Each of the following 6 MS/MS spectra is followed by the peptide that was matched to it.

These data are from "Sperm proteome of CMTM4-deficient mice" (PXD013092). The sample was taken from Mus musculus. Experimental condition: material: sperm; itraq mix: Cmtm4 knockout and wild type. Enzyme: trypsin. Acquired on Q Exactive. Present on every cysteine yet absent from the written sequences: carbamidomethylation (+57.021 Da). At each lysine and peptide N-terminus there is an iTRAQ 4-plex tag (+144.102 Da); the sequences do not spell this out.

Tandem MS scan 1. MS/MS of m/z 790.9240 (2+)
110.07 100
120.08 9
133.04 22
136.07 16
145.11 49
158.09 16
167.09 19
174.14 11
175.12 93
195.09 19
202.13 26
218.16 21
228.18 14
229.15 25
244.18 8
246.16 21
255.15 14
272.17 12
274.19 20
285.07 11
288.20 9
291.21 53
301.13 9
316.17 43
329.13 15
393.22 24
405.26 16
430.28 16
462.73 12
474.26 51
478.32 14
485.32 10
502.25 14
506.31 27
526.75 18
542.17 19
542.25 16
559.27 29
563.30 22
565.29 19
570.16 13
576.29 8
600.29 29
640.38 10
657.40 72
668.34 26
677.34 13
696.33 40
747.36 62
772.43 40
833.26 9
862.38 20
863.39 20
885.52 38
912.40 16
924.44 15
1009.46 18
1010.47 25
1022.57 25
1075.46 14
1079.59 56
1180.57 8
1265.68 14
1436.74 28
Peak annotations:
y1 +R: 175.12
y2 +L: 288.20
y4 +AA: 430.28
y6 +QV: 657.40
y7 +D: 772.43
y8 +L: 885.52
y9 +H: 1022.57
y10 +G: 1079.59
y11 +W: 1265.68
b1 +G: 202.13
b2 +N: 316.17
b3 +W: 502.25
b4 +G: 559.27
b5 +H: 696.33
b7 +LD: 924.44
b7(2+): 462.73
b8(2+) +Q: 526.75
b9(2+) +V: 576.29
y1-17: 158.09
y6-17: 640.38
b4-17: 542.25
a1: 174.14
a3: 474.26
a5: 668.34
internal-GH-28: 167.09
internal-GH: 195.09
internal-NW: 301.13
imm(H): 110.07
intact tag: 145.11
Sequence: GNWGHLDQVAALR
Reliability: 99%
Calculated mass: 1579.8341 Da; Explained intensity: 57%; Cleavages seen: 11 of 12; Source protein: Carboxylesterase 1D (Ces1d, Q8VCT4); Species: Mus musculus

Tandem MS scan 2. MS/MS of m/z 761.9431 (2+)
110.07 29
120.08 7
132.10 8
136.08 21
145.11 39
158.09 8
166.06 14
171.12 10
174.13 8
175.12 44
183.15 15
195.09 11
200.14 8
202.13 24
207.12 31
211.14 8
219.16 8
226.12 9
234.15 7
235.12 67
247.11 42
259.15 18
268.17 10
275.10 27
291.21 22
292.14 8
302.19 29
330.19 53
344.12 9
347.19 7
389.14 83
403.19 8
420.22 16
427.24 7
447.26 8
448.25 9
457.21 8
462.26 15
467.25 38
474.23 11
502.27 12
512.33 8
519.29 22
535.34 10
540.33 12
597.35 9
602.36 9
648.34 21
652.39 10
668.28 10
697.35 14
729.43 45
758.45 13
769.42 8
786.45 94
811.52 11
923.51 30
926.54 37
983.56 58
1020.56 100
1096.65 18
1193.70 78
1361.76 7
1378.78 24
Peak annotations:
y1 +R: 175.12
y5: 602.36
y7 +GV: 758.45
y9 +PA: 926.54
y10 +G: 983.56
y11 +L: 1096.65
y12 +P: 1193.70
b1 +G: 202.13
b2 +Q: 330.19
b3 +P: 427.24
b4 +L: 540.33
b5 +G: 597.35
y1-17: 158.09
a1: 174.13
a2: 302.19
a4: 512.33
internal-GPA: 226.12
internal-PLG: 268.17
intact tag: 145.11
Sequence: GQPLGPAGVQVSLR
Reliability: 99%
Calculated mass: 1521.8749 Da; Explained intensity: 32%; Cleavages seen: 8 of 13; Source protein: BOS complex subunit NOMO1 (Nomo1, Q6GQT9); Species: Mus musculus

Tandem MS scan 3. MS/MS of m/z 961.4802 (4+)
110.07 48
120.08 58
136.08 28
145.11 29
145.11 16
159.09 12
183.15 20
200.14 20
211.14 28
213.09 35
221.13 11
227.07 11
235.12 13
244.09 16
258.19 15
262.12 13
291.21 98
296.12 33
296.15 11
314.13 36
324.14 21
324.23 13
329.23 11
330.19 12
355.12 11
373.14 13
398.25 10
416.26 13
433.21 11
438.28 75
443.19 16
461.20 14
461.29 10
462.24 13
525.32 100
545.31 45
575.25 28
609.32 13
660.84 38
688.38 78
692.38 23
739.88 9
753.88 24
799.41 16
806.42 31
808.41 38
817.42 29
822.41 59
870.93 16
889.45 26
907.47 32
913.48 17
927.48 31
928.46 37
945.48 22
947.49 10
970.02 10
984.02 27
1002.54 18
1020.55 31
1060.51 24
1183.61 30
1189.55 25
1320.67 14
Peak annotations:
y1 +K: 291.21
y2 +F: 438.28
y3 +S: 525.32
y4 +Y: 688.38
y5 +E: 817.42
y6 +Q: 945.48
y7 +D: 1060.51
y8 +E: 1189.55
b1 +I: 258.19
b2 +A: 329.23
b3 +S: 416.26
b4 +E: 545.31
b5 +F: 692.38
b6 +N: 806.42
b7 +T: 907.47
b8 +L: 1020.55
b9 +Y: 1183.61
b10 +H: 1320.67
b10(2+): 660.84
b11(2+) +W: 753.88
b12(2+) +H: 822.41
b13(2+) +P: 870.93
b14(2+) +L: 927.48
b15(2+) +L: 984.02
b22(3+): 928.46
y5-18: 799.41
b3-18: 398.25
b7-18: 889.45
b8-18: 1002.54
internal-PL-28: 183.15
internal-PL: 211.14
internal-PD: 213.09
internal-HP: 235.12
internal-DQ: 244.09
internal-FN: 262.12
internal-PDT-18: 296.12
internal-HW-28: 296.15
internal-PDT: 314.13
internal-HW: 324.14
internal-PLL: 324.23
internal-EDQ-18: 355.12
internal-EDQ: 373.14
internal-HWH: 461.20
internal-HPLL: 461.29
internal-PDTFN: 575.25
imm(H): 110.07
imm(F): 120.08
imm(Y): 136.08
imm(W): 159.09
intact tag: 145.11
Sequence: IASEFNTLYHWHPLLPDTFNIEDQEYSFK
Reliability: 99%
Calculated mass: 3841.8872 Da; Explained intensity: 88%; Cleavages seen: 23 of 28; Source protein: Prostaglandin G/H synthase 2 (Ptgs2, Q05769); Species: Mus musculus

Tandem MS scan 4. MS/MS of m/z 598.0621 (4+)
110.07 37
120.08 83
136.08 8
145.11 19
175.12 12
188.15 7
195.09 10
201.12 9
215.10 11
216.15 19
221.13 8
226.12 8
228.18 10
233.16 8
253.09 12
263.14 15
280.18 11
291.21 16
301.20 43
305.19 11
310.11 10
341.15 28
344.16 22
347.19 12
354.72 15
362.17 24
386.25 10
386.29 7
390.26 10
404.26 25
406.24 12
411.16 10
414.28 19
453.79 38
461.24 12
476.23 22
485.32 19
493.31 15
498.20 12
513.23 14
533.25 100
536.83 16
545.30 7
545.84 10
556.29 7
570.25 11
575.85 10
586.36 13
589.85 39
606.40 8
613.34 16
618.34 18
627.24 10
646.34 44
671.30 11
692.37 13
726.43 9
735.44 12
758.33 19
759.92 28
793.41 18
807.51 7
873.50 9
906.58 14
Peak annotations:
y4: 513.23
y5 +G: 570.25
y6 +T: 671.30
y7 +S: 758.33
b1 +A: 216.15
b2 +M: 347.19
b3 +E: 476.23
b4 +G: 533.25
b5 +I: 646.34
b6 +F: 793.41
b8(2+) +IK: 589.85
b12(2+): 759.92
a1: 188.15
a5: 618.34
internal-GH: 195.09
internal-LS: 201.12
internal-PGA: 226.12
internal-HD: 253.09
internal-GHD: 310.11
internal-PGAD: 341.15
internal-IK: 386.29
internal-TGHD: 411.16
imm(H): 110.07
imm(F): 120.08
intact tag: 145.11
Sequence: AMEGIFIKPGADLSTGHDEL
Reliability: 99%
Calculated mass: 2388.2239 Da; Explained intensity: 52%; Cleavages seen: 12 of 19; Source protein: Stromal cell-derived factor 2-like protein 1 (Sdf2l1, Q9ESP1); Species: Mus musculus

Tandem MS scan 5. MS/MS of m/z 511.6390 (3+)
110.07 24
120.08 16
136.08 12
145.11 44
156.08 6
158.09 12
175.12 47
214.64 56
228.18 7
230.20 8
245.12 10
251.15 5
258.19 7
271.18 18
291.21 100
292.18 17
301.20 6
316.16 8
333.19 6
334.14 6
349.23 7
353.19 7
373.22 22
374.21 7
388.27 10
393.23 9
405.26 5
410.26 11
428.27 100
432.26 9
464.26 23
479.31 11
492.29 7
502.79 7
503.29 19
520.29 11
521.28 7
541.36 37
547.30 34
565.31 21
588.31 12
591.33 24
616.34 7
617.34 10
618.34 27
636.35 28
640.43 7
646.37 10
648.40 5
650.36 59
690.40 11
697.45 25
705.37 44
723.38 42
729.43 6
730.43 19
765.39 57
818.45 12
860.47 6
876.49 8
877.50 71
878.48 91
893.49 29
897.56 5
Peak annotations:
y1 +K: 291.21
y2 +H: 428.27
y2(2+): 214.64
y3 +I: 541.36
y3(2+): 271.18
y4 +V: 640.43
y5 +G: 697.45
y5(2+): 349.23
y7 +SL: 897.56
b1 +F: 292.18
b2 +T: 393.23
b3 +A: 464.26
b4 +T: 565.31
b5 +A: 636.35
b6 +S: 723.38
b8 +LG: 893.49
y2-18: 410.26
b4-18: 547.30
b5-18: 618.34
b6-18: 705.37
b7-18: 818.45
internal-IH: 251.15
imm(H): 110.07
imm(F): 120.08
intact tag: 145.11
Sequence: FTATASLGVIHK
Reliability: 99%
Calculated mass: 1531.8966 Da; Explained intensity: 53%; Cleavages seen: 11 of 11; Source protein: 26S proteasome non-ATPase regulatory subunit 1 (Psmd1, Q3TXS7); Species: Mus musculus

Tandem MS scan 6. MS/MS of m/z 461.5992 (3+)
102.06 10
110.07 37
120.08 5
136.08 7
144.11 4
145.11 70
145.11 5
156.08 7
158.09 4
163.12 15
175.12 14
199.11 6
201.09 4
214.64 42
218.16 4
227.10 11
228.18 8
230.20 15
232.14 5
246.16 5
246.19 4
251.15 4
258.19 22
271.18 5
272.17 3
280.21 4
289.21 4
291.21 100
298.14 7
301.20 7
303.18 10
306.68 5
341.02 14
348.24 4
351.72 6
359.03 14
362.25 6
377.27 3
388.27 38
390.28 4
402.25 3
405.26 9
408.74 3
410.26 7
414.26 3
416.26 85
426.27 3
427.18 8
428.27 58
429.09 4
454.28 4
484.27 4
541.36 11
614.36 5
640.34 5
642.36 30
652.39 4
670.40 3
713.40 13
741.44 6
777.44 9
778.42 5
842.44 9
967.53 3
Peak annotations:
y1 +K: 291.21
y2 +H: 428.27
y2(2+): 214.64
y3 +I: 541.36
y3(2+): 271.18
y4 +E: 670.40
y5 +A: 741.44
y7 +PE: 967.53
y7(2+): 484.27
b1 +T: 246.16
b2 +G: 303.18
b3 +L: 416.26
b5 +PE: 642.36
b6 +A: 713.40
b7 +E: 842.44
y2-18: 410.26
y4-18: 652.39
a1: 218.16
a3: 388.27
a5: 614.36
internal-PE-28: 199.11
internal-EA: 201.09
internal-PE: 227.10
internal-IH: 251.15
internal-PEA: 298.14
internal-PEAE: 427.18
imm(E): 102.06
imm(H): 110.07
intact tag: 145.11
Sequence: TGLPEAEIHK
Reliability: 99%
Calculated mass: 1381.7809 Da; Explained intensity: 72%; Cleavages seen: 8 of 9; Source protein: Alpha-1-antitrypsin 1-6 (Serpina1f, Q9DCQ7); Species: Mus musculus